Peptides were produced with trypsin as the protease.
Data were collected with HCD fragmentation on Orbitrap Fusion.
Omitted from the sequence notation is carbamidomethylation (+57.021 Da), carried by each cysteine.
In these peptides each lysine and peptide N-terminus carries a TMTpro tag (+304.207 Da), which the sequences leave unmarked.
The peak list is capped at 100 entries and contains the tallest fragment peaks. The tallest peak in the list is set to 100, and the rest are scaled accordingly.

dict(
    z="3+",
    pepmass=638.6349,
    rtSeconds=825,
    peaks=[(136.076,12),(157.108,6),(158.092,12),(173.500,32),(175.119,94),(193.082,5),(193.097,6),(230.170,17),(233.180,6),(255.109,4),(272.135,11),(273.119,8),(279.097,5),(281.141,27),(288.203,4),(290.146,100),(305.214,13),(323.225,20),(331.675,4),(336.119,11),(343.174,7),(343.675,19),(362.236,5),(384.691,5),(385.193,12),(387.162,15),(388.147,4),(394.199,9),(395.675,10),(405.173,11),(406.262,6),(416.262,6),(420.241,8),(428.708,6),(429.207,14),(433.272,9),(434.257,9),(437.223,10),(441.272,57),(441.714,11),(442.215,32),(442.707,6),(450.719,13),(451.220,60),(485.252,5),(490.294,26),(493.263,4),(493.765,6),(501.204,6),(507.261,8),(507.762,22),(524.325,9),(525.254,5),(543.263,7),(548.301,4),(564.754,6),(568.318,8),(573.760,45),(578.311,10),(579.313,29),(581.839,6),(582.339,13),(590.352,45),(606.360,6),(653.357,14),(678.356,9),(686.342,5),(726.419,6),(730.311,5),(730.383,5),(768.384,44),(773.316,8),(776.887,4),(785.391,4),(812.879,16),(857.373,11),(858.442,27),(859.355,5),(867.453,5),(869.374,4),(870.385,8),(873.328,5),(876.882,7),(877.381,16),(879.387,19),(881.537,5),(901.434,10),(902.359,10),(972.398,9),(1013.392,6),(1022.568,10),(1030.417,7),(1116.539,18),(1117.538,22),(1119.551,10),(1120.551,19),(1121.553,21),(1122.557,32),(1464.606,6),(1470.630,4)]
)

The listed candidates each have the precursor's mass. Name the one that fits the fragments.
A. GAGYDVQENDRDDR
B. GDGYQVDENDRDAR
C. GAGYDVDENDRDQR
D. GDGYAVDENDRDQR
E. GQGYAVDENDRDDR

Option A: GAGYDVQENDRDDR.

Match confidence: 99%
Fragment ions: y1 = 175.119, y2 = 290.146, y3 = 405.173, y4²⁺ = 281.141, y6²⁺ = 395.675, y9²⁺ = 573.760, b1 = 362.236, b2 = 433.272, b3 = 490.294, b4 = 653.357, b5 = 768.384, b6 = 867.453, b12²⁺ = 812.879, b13²⁺ = 870.385, y1-H2O = 157.108, y1-NH3 = 158.092, y2-H2O = 272.135, y2-NH3 = 273.119, y3-H2O = 387.162, y3-NH3 = 388.147, y4-H2O = 543.263, y6-NH3 = 773.316, y7-NH3 = 902.359, y8-NH3 = 1030.417, y9-H2O²⁺ = 564.754, y12-NH3 = 1464.606, internal GYD = 336.119, internal NDRD = 501.204, immonium Y = 136.076, cleaved tag = 305.214